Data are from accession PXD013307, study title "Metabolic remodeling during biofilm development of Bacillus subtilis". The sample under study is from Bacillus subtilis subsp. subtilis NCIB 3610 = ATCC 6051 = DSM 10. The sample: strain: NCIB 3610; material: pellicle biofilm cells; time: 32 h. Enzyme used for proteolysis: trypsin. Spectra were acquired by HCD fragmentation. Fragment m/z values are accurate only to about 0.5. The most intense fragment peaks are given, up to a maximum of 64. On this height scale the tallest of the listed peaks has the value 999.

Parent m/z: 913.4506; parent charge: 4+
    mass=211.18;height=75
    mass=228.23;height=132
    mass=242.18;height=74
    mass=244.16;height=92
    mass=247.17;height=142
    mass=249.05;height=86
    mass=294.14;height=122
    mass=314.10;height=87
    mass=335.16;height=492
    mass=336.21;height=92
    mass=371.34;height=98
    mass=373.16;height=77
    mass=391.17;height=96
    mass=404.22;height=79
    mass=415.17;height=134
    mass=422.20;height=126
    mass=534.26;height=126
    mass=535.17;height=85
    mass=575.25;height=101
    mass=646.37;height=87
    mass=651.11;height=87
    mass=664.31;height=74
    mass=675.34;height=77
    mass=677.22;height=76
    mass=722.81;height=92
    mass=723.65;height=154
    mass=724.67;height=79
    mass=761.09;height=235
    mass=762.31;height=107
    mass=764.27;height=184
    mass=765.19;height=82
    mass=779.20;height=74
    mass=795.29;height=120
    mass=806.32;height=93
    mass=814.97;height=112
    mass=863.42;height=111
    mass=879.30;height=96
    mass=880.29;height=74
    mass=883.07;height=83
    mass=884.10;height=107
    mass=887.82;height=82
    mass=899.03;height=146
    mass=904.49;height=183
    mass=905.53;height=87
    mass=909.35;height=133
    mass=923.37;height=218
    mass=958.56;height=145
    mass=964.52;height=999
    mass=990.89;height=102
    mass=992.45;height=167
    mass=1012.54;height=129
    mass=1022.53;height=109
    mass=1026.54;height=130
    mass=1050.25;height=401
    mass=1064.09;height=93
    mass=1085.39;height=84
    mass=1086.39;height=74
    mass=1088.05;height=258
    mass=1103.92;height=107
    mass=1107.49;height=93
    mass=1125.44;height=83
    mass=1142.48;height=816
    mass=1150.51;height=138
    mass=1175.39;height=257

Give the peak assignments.
- y_2, 335.16
- y_5, 651.11
- y_6, 764.27
- y_7, 879.30
- y_8, 992.45
- y_9, 1107.49
- y_25+++, 964.52
- y_28+++, 1050.25
- b_2, 228.23
- b_3, 391.17
- b_5, 575.25
- b_6, 646.37
- b_2-NH3, 211.18
- b_3-H2O, 373.16
- y_12++ or b_13++, 722.81
- b_15++ or y_14++, 814.97
- y_19++ or b_20++, 1103.92
- y_6 iso1, 765.19

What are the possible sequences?
KVYLAADPDREGEAIAWHLAHSLDLDLNSDC(cam)R
Match confidence: confident

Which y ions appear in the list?
y2, y5, y6, y7, y8, y9, y25 and y28.

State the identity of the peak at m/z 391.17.
You are looking at b_3 at m/z 391.17, which corresponds to the first 3 residues (KVY), charge 1+.